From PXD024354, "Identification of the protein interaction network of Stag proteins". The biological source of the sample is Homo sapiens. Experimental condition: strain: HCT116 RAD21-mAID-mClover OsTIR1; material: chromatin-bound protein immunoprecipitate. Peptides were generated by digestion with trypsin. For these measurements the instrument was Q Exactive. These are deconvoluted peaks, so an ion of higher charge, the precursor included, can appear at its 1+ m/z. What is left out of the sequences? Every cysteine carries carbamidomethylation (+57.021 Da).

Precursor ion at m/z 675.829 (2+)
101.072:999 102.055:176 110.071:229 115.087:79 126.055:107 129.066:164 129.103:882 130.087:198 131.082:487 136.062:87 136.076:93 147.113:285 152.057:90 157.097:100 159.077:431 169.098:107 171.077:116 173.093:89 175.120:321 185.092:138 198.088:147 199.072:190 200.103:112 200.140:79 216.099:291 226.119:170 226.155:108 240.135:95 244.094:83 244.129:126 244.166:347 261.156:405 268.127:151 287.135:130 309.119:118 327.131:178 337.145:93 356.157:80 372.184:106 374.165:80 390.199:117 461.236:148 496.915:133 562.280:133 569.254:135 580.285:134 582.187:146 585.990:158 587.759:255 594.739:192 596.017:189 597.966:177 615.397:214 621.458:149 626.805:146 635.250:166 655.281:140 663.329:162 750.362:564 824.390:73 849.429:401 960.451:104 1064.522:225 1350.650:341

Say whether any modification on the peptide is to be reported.
No, nothing to report.

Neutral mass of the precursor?
1349.643 Da, where the mass equals 2 times (m/z − 1.00728).

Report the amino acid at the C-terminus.
K = lysine.

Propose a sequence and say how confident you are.
SAQSQVSTTAENK 99%

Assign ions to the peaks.
101.072 imm(Q); 102.055 imm(E); 129.103 y1-H2O; 130.087 y1-NH3; 131.082 a2; 147.113 y1; 159.077 b2; 244.129 y2-NH3; 261.156 y2; 287.135 b3; 356.157 b4-H2O; 372.184 y3-H2O; 374.165 b4; 390.199 y3; 461.236 y4; 562.280 y5; 663.329 y6; 750.362 y7; 849.429 y8; 1064.522 y10; 1350.650 precursor

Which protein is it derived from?
RNA cytidine acetyltransferase (NAT10, Q9H0A0), residues 435 to 447.

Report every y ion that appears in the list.
y1, y2, y3, y4, y5, y6, y7, y8 and y10.

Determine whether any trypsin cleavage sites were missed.
No.

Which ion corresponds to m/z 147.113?
Peak at m/z 147.113, assigned y1: the last residue (K), charge 1+.